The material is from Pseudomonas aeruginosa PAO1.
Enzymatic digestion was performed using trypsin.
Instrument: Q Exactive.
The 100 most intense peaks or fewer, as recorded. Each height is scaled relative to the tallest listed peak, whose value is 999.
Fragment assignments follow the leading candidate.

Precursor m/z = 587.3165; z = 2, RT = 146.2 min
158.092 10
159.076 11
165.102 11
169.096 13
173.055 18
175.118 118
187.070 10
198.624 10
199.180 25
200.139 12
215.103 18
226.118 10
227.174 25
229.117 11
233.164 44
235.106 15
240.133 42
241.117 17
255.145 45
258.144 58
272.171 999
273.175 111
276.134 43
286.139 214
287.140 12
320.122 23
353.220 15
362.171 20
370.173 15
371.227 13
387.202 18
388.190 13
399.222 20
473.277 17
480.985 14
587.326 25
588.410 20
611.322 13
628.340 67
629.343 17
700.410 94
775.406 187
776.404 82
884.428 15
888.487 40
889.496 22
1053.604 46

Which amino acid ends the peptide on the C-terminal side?
It is arginine (R).

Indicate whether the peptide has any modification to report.
No, nothing to report.

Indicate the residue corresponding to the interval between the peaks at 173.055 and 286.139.
The distance between the peaks is 113.084, which fits the residue mass of leucine or isoleucine (L/I), 113.084.

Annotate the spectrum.
y1: 175.118
y2: 272.171
y3: 387.202
y5: 628.340
y6: 775.406
y7: 888.487
b2: 173.055
b3: 286.139
b4: 399.222
y1-NH3: 158.092
y2-NH3: 255.145
y3-NH3: 370.173
a3: 258.144
a4: 371.227
LL-CO internal: 199.180
LL internal: 227.174
DL internal: 229.117
FQ internal: 276.134
y2 isotope: 273.175
b3 isotope: 287.140
y5 isotope: 629.343
y6 isotope: 776.404
y7 isotope: 889.496

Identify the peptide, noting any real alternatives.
{"GDLLFQIDPR": "99%"}

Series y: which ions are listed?
y1, y2, y3, y5, y6 and y7.

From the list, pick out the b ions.
b2, b3 and b4.

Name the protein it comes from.
Resistance-Nodulation-Cell Division (RND) multidrug efflux membrane fusion protein MexE (mexE, Q9I0Y9), residues 89 to 98.

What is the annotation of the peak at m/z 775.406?
m/z 775.406 is y6: the last 6 residues (FQIDPR), charge 1+.